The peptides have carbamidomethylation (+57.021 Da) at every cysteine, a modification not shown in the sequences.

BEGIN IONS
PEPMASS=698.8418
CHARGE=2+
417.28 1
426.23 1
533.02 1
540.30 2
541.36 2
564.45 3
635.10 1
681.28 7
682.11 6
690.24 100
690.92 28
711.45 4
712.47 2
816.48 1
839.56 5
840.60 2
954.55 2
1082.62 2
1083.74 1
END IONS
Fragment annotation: 417.28 y3 | 564.45 y4 | 711.45 y5 | 839.56 y6 | 954.55 y7 | 426.23 b3-NH3 | 540.30 b4-H2O | 541.36 b4-NH3 | 816.48 b6-NH3 | 690.24 prec-H2O++ | 712.47 y5 iso1 | 840.60 y6 iso1
Leading candidate: QWQDKFFNQR 99%
Calculated mass: 1395.6684 Da | Explained intensity: 74% | Observed mass: 1395.669 Da

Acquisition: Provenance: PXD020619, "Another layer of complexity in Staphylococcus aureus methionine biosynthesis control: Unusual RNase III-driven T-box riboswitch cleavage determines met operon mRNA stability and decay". The biological material was derived from Staphylococcus aureus subsp. aureus str. Newman. Recorded for this sample: strain: Newman; material: cells; medium: chemically defined medium without methionine; treatment: methionine addition after methionine deprivation; dose: 10 mM methionine. The digest was prepared with trypsin. Fragment masses are of low resolution, good to about 0.5 m/z.